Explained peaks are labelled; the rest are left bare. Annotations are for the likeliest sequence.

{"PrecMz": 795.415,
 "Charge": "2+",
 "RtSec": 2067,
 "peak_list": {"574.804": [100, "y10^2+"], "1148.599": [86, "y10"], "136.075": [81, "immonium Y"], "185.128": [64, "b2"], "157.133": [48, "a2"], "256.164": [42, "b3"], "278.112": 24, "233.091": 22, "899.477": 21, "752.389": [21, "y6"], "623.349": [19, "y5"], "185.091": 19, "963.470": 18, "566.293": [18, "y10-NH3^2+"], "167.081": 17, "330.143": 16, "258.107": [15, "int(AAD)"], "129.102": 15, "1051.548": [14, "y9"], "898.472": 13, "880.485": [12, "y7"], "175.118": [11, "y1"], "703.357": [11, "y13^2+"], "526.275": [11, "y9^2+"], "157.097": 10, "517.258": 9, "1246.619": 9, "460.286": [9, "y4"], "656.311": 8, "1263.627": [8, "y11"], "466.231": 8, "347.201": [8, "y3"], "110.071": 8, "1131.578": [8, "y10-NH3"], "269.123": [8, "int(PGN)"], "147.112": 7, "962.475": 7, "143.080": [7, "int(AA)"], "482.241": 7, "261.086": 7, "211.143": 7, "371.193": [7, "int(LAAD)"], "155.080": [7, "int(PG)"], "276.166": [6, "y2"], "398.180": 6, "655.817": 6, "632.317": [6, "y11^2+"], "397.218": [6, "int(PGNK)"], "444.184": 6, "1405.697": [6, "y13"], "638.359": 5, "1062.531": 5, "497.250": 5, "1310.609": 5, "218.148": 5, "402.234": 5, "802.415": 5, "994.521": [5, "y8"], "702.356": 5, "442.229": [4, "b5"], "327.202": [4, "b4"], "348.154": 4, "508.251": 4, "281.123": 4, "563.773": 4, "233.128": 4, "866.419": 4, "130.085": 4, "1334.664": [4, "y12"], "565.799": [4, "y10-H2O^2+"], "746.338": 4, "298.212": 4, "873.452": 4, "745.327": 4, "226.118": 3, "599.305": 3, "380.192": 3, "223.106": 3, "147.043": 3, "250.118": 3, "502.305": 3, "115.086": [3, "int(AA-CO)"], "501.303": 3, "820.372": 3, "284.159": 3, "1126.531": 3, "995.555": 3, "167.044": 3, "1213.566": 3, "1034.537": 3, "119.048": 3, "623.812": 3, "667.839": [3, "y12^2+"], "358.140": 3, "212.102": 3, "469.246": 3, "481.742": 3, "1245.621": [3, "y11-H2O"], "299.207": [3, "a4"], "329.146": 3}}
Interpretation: ALAADPGNKEYLATR 99%
PTMs: none
Chemical formula: C69H112N20O23
Calculated mass: 1588.8209 Da
Intensity explained: 61%
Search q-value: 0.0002
Protein match: Sulfatase-modifying factor enzyme-like domain-containing protein (NITMOv2_0132, A0A0K2G7I8)
Location: 297-311
Neutral mass: 1588.815 Da
Stretches of unproven order: A1-L2

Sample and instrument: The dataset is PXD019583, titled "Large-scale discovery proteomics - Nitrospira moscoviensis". In terms of species, the sample is from Nitrospira moscoviensis. Recorded for this sample: run type: fraction series; strain: M-1; genome: NZ_CP011801.1; material: cells; medium: NOB mineral salts medium with nitrite; setting: membrane bioreactor, steady state; extract: soluble protein fraction, high pH reversed-phase fractionated; fraction: high pH fraction 3. The digest was prepared with trypsin. Instrument of acquisition: Q Exactive.